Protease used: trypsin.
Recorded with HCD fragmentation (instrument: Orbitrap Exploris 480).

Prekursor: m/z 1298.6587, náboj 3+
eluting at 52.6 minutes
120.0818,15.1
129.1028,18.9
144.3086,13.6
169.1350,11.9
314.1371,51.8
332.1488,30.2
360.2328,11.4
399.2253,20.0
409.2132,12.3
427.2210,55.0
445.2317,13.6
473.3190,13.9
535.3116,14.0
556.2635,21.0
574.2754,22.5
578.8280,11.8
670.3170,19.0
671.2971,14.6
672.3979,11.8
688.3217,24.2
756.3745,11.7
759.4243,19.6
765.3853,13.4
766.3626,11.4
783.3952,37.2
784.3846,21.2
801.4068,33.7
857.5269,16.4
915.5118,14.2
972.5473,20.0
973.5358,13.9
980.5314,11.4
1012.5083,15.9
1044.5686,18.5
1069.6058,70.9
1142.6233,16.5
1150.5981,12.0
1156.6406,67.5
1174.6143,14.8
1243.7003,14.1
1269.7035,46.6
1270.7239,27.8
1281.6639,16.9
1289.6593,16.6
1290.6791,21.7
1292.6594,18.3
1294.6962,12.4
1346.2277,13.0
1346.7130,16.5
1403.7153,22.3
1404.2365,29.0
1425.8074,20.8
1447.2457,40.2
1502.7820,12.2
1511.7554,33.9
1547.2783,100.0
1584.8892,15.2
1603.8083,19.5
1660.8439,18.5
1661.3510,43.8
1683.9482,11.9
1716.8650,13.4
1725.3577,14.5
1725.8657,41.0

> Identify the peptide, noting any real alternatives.
ETTIENIAESDETLMEKYLEEGVLSPDELAAGLRK (almost certain)

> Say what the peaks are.
y1-H2O = 129.1028 | b3-H2O = 314.1371 | b3 = 332.1488 | int. EGVL = 399.2253 | b4-H2O = 427.2210 | b4 = 445.2317 | y4 = 473.3190 | y10^2 = 535.3116 | b5-H2O = 556.2635 | b5 = 574.2754 | y11^2 = 578.8280 | b6-H2O = 670.3170 | b6-NH3 = 671.2971 | b6 = 688.3217 | b7-H2O = 783.3952 | b7-NH3 = 784.3846 | b7 = 801.4068 | y8 = 857.5269 | y9 = 972.5473 | y18^2 = 980.5314 | y19^2 = 1044.5686 | y10 = 1069.6058 | y11 = 1156.6406 | y21^2 = 1174.6143 | y12 = 1269.7035 | y23^2 = 1281.6639 | parent-H2O^3 = 1292.6594 | y24^2 = 1346.2277 | y25^2 = 1403.7153 | y14 = 1425.8074 | y26^2 = 1447.2457 | y27-H2O^2 = 1502.7820 | y27^2 = 1511.7554 | y28^2 = 1547.2783 | y29^2 = 1603.8083 | y30^2 = 1660.8439 | y30^2 isotope = 1661.3510 | y31-NH3^2 = 1716.8650 | y31^2 = 1725.3577 | y31^2 isotope = 1725.8657

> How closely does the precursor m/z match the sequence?
The computed m/z is 1298.6453; the error is therefore +10.3 ppm.

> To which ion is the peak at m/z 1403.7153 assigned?
The signal at m/z 1403.7153 corresponds to y25^2, namely the last 25 residues (DETLMEKYLEEGVLSPDELAAGLRK), charge 2+.